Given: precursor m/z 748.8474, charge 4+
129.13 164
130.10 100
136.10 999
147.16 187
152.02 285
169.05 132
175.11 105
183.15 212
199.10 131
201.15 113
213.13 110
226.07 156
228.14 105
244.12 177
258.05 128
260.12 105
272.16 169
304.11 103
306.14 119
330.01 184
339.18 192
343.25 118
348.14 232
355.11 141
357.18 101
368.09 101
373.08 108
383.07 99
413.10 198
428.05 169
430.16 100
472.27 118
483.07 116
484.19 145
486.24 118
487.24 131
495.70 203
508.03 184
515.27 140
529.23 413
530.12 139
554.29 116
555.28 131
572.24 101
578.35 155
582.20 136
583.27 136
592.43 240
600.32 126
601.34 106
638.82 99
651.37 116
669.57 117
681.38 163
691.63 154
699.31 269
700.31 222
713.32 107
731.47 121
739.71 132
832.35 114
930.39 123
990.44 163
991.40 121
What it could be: not identified
Precursor neutral mass: 2991.360 Da

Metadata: Sample origin: Mus musculus. Spectrometer: Orbitrap Fusion Lumos. Fragment m/z values are accurate only to about 0.5.